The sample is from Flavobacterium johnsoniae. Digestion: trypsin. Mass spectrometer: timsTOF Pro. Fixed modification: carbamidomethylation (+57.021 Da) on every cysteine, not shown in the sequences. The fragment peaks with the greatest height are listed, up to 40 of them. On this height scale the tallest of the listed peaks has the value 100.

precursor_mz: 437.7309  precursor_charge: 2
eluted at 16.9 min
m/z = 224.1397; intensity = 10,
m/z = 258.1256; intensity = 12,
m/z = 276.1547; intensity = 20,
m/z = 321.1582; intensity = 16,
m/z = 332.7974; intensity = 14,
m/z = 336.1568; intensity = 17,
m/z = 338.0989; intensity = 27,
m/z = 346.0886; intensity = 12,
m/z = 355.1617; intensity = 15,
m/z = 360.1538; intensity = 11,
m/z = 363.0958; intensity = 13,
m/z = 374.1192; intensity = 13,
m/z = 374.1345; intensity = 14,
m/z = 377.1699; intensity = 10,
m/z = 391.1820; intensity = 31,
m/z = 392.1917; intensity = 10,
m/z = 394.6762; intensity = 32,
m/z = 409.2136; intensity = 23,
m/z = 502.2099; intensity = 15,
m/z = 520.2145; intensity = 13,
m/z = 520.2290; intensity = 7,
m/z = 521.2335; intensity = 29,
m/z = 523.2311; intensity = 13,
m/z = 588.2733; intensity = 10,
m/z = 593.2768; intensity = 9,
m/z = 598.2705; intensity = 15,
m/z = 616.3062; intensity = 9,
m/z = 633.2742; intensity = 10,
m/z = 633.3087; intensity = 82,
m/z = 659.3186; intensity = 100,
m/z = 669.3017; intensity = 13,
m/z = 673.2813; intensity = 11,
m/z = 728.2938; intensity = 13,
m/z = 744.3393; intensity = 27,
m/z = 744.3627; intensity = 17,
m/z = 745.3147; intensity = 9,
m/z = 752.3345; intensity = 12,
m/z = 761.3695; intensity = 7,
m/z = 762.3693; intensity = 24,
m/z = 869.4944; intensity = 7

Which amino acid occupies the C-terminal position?
K (lysine).

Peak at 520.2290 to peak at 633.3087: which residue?
The gap amounts to 113.0797; the matching residue is leucine or isoleucine (L/I) at residue mass 113.0841.

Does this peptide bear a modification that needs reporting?
None to report.

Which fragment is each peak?
276.1547 is y2 +EK, 391.1820 is y3 +D, 520.2290 is y4 +E, 633.3087 is y5 +L, 761.3695 is y6 +Q, 502.2099 is y4-18, 744.3393 is y6-17, 224.1397 is b2-18, 374.1192 is internal EDE

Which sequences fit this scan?
IQLEDEK
Confidence in the match: very high, 99%

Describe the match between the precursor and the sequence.
The m/z calculates to 437.7295, so the error is +3.3 ppm.